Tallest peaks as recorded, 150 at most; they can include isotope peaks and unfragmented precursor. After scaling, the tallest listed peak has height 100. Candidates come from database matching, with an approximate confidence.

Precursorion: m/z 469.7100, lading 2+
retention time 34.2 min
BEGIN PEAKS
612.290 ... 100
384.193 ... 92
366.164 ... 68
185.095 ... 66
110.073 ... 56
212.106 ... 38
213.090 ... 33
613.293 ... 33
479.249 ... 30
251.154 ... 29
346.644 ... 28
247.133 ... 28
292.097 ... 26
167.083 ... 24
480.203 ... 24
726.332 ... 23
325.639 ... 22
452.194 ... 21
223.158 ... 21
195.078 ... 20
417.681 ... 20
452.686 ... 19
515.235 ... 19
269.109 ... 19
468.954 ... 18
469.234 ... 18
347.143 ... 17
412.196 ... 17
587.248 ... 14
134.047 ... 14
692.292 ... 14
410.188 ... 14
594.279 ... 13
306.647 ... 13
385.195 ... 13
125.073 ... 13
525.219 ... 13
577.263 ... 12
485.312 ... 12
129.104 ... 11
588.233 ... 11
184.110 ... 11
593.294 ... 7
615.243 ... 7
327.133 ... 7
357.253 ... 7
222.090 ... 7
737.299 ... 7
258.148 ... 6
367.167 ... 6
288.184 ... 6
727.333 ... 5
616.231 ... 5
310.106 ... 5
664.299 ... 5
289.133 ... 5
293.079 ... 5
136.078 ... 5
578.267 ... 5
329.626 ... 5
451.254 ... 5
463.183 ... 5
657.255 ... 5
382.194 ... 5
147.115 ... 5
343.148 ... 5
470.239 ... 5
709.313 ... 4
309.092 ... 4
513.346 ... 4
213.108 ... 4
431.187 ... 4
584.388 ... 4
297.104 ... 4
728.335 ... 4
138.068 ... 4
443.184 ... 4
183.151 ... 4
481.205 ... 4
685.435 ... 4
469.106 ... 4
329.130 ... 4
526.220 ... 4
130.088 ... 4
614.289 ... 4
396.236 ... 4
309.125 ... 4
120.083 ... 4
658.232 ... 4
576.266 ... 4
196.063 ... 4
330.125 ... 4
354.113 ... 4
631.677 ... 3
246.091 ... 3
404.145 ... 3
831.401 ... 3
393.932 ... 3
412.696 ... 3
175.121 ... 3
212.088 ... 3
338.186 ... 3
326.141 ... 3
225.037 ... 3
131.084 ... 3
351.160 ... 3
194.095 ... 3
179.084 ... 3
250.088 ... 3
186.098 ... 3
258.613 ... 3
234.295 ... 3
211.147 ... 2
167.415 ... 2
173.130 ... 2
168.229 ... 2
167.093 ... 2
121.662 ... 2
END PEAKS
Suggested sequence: DPNPMHID [0.99]
PTMs: none
Elemental formula: C39H59N11O14S
Matched intensity: 63%
Cleavages seen: 7 of 7
Source protein: Glycine amidinotransferase, mitochondrial (GATM, P50440)
Residues: 298-305
Taxon: Homo sapiens
What each peak is:
imm H	110.07
y1+	134.05
int. PN-CO	184.11
a2+	185.10
a2+ iso1	186.10
b2-H2O+	195.08
int. PN	212.11
b2+	213.09
int. PN iso1	213.11
int. HI-CO	223.16
y2+	247.13
int. HI	251.15
int. MH	269.11
y5++	306.65
b3-H2O+	309.13
b3-NH3+	310.11
b3+	327.13
int. NPM	343.15
b6++	346.64
b6++ iso1	347.14
int. PMH	366.16
int. PMH iso1	367.17
int. MHI	382.19
y3+	384.19
y3+ iso1	385.20
y7++	412.20
y7++ iso1	412.70
int. PMHI	479.25
y4+	515.24
int. PNPMH	577.26
int. PNPMH iso1	578.27
y5-H2O+	594.28
y5+	612.29
y5+ iso1	613.29
a6+	664.30
b6+	692.29
y6-NH3+	709.31
y6+	726.33
y6+ iso1	727.33
y6+ iso2	728.34

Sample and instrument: Species sampled: Homo sapiens. Which fragmentation method? HCD.